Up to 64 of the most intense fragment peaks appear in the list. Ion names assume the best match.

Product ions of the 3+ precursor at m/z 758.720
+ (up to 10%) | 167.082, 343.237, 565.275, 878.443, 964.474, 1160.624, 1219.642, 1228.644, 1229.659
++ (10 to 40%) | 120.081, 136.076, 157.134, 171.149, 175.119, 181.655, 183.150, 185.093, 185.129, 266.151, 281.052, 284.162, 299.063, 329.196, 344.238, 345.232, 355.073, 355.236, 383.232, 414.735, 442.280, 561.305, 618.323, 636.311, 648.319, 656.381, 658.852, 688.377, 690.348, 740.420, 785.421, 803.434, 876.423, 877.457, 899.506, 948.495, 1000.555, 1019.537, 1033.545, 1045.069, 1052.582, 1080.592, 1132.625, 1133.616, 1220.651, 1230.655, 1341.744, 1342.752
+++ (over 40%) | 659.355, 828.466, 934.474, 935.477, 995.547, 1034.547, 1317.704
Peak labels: 175.119: y1 | 329.196: y3 | 442.280: y4 | 656.381: y6 | 785.421: y7 | 995.547: y9 | 1052.582: y10
Call: GSTATSSSETITVGPLEVDIPGR
Confidence: probable
Lower-ranked matches: nothing close
Theoretical neutral mass: 2273.1387 Da; Organism: Mycobacterium tuberculosis; Measured neutral mass: 2273.138 Da
Another precursor seems to contribute: VVPSVVMLETDLGR (2+, m/z 757.92): 383.232: b4 | 561.305: y5 | 690.348: y6 | 803.434: y7 | 934.474: y8 | 1033.545: y9 | 1219.642: y11

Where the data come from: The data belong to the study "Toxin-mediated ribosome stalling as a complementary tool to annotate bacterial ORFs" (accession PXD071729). The sample material stems from Mycobacterium tuberculosis H37Rv. Proteolysis: trypsin. Instrument for these spectra: Orbitrap Eclipse.